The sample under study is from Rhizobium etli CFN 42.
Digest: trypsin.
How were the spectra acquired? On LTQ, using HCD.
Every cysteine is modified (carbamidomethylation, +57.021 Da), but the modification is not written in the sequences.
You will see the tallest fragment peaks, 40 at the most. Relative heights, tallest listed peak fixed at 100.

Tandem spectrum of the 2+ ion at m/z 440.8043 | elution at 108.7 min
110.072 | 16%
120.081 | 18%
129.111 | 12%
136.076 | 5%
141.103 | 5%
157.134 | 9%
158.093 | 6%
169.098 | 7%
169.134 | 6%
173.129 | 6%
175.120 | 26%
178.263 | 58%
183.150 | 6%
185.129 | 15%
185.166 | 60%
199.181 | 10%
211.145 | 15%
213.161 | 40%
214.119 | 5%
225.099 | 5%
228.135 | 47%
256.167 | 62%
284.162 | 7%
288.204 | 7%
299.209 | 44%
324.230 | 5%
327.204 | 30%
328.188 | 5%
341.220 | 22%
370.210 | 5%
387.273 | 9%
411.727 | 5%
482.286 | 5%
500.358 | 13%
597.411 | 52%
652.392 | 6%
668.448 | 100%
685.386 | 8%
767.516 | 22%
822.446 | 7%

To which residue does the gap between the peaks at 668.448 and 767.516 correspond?
The separation is 99.068, consistent with valine (V) at residue mass 99.068.

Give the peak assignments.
[(175.12, "y1 +R"), (288.20, "y2 +L"), (387.27, "y3 +V"), (500.36, "y4 +L"), (597.41, "y5 +P"), (299.21, "y5^2+"), (668.45, "y6 +A"), (767.52, "y7 +V"), (213.16, "b2 +IV"), (158.09, "y1-NH3"), (185.17, "a2"), (141.10, "internal AP-CO"), (169.10, "internal AP"), (183.15, "internal PL-CO"), (211.15, "internal PL")]

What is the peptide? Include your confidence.
1. IVAPLVLR - 99%

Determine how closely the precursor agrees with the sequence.
The m/z should be 440.8026 in theory, so the error is +3.9 ppm.

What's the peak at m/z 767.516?
Ion: y7. m/z: 767.516. Corresponds to the last 7 residues (VAPLVLR), charge 1+.